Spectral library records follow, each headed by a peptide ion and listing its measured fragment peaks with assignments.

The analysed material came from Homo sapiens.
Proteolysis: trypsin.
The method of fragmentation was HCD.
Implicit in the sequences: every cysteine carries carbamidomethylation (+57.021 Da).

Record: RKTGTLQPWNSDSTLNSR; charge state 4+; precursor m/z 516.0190
120.081 [0.16]
130.065 [0.16]
159.092 [0.14] (W immonium)
284.141 [0.20] (int. PW)
347.539 [0.44]
356.870 [0.18] (b9+++)
375.715 [0.13]
376.194 [0.95] (y3+)
393.237 [0.41] (b7++)
393.734 [0.15]
398.181 [0.16] (int. PWN)
423.898 [0.21] (b11+++)
441.762 [0.28] (b8++)
456.566 [0.14]
489.280 [0.91] (y4+)
502.759 [0.18]
503.009 [0.34]
506.794 [0.33]
507.014 [0.32]
507.233 [1.00]
511.765 [0.13] (p-NH3++++)
534.805 [0.35] (b9++)
590.329 [0.46] (y5+)
591.824 [0.48] (b10++)
608.801 [0.44]
621.289 [0.15]
635.345 [0.17] (b11++)
635.838 [0.13]
636.266 [0.15]
641.339 [0.21]
677.361 [0.78] (y6+)
684.341 [0.13] (b12-NH3++)
692.854 [0.47] (b12++)
727.359 [0.20] (b13-H2O++)
727.864 [0.21] (b13-NH3++)
777.886 [0.21] (b14-H2O++)
785.465 [0.32] (b7+)
792.386 [0.27] (y7+)
827.391 [0.13]
879.411 [0.15] (y8+)
Match probability: 99%

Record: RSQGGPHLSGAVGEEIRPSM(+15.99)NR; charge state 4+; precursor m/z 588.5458
110.072 [0.19] (H immonium)
136.076 [0.29]
175.119 [0.24] (y1+)
181.061 [0.07]
181.097 [0.09]
207.124 [0.08] (int. PH-CO)
216.098 [0.14] (int. SQ)
235.119 [0.10] (int. PH)
292.130 [0.10]
337.679 [0.08]
346.683 [1.00]
360.680 [0.79] (b7++)
413.239 [0.17] (y7-CH4SO++)
417.223 [0.12] (b8++)
445.238 [0.10] (y7++)
460.739 [0.10] (b9++)
480.248 [0.09] (b10-H2O++)
486.242 [0.63] (b5+)
489.249 [0.12] (b10++)
509.761 [0.07] (y8++)
510.767 [0.10]
524.771 [0.14] (b11++)
556.285 [0.14] (y5-CH4SO+)
568.292 [0.10]
583.294 [0.16] (b6+)
620.285 [0.08] (y5+)
654.370 [0.14]
654.861 [0.10]
684.359 [0.17] (y13-CH4SO++)
692.354 [0.09]
708.355 [0.08]
716.354 [0.09] (y13++)
720.353 [0.24] (b7+)
727.869 [0.46] (y14-CH4SO++)
735.892 [0.31]
751.874 [0.08]
752.376 [0.09]
759.872 [0.34] (y14++)
784.415 [0.22] (y15-CH4SO++)
816.416 [0.13] (y15++)
Match probability: 99%

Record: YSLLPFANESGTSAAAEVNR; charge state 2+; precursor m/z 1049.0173
110.072 [0.09]
120.081 [0.09] (F immonium)
129.103 [0.15]
136.076 [0.12] (Y immonium)
175.119 [0.17] (y1+)
201.124 [0.09] (int. SL)
217.134 [0.11] (int. PF-CO)
221.880 [0.11]
221.894 [0.07]
233.093 [0.15] (b2-H2O+)
245.129 [0.13] (int. PF)
251.103 [0.22] (b2+)
272.172 [0.09]
289.162 [0.07] (y2+)
316.168 [0.13] (int. PFA)
346.177 [1.00] (b3-H2O+)
364.187 [0.43] (b3+)
388.230 [0.12] (y3+)
449.277 [0.14]
517.274 [0.07] (y4+)
559.251 [0.08] (int. PFANE)
588.311 [0.12] (y5+)
659.349 [0.10] (y6+)
730.385 [0.08] (y7+)
733.364 [0.09]
801.878 [0.07] (y16-H2O++)
802.377 [0.08] (y16-NH3++)
810.885 [0.64] (y16++)
817.422 [0.14] (y8+)
867.427 [0.13] (y17++)
918.464 [0.08] (y9+)
975.485 [0.20] (y10+)
1041.009 [0.07]
1062.520 [0.32] (y11+)
1090.525 [0.13]
1191.569 [0.14] (y12+)
1305.608 [0.30] (y13+)
1376.642 [0.21] (y14+)
1524.715 [0.07]
1620.764 [0.95] (y16+)
Match probability: 99%

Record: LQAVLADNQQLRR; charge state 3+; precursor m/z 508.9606
101.072 [0.02] (Q immonium)
110.072 [0.06]
120.081 [0.22]
129.066 [0.02]
129.103 [0.02]
131.118 [0.19]
171.113 [0.03] (int. AV)
175.119 [0.07] (y1+)
191.118 [0.17]
208.097 [0.03]
212.045 [0.04]
216.098 [0.02]
219.113 [0.04]
225.124 [0.07] (b2-NH3+)
240.098 [0.02]
242.150 [0.18] (b2+)
285.120 [0.02]
313.187 [0.06] (b3+)
407.736 [0.19] (y6++)
440.237 [0.02]
452.759 [0.03]
465.263 [0.05]
500.768 [0.06] (y8++)
545.811 [0.02]
546.311 [0.03]
553.321 [0.02]
557.310 [0.22] (y9++)
601.829 [0.02]
606.845 [0.22] (y10++)
642.363 [1.00] (y11++)
644.351 [0.02]
653.356 [0.12]
653.857 [0.23]
655.372 [0.03]
697.880 [0.19] (y12-NH3++)
706.393 [0.13] (y12++)
767.453 [0.05]
904.513 [0.04]
912.466 [0.02] (y7-NH3+)
983.505 [0.03] (y8-NH3+)
Match probability: 99%